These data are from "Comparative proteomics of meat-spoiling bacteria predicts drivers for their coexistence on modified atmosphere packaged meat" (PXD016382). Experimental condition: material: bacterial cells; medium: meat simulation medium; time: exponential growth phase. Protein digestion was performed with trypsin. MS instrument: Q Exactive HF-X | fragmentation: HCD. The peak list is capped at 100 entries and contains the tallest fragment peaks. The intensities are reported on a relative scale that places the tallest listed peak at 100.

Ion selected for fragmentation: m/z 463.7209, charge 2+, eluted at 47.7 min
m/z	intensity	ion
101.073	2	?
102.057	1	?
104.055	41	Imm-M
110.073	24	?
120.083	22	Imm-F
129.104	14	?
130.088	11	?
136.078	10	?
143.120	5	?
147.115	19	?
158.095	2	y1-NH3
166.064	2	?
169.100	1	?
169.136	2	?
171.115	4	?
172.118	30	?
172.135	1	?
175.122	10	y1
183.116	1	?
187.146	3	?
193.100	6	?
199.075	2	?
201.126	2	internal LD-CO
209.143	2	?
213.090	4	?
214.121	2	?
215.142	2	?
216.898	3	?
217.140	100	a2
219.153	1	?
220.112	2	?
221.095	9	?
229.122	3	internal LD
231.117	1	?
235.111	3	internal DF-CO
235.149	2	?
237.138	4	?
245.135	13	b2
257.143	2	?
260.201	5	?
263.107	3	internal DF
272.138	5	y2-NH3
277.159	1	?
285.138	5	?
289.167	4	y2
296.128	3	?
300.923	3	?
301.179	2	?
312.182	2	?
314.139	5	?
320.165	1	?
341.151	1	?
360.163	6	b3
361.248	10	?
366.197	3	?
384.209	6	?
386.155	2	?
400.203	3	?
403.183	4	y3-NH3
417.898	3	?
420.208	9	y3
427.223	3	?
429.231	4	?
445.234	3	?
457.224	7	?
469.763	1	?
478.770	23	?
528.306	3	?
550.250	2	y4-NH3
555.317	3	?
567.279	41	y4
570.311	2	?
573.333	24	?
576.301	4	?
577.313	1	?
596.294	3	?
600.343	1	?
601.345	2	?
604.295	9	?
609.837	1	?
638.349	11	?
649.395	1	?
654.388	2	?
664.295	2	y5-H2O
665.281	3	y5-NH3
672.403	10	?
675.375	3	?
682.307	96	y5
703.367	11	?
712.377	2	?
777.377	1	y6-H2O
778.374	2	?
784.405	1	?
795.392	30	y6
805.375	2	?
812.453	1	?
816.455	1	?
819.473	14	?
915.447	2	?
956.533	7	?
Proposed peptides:
1. MLDFMNR | 99%
Molecular formula: C39H63N11O11S2
Calculated monoisotopic mass: 925.4150 Da
Explained intensity: 50%
Protein match: tRNA pseudouridine synthase A (truA, A0A4R9CI54)
Species: Carnobacterium divergens
Neutral mass: 925.427 Da
Likely also present: IGYVHFVPDTLK (3+, m/z 463.60): y1 147.115, b2 171.115, y2 260.201, y3 361.248, b5 570.311, y5 573.333, y6 672.403, b7 816.455, y7 819.473, y8 956.533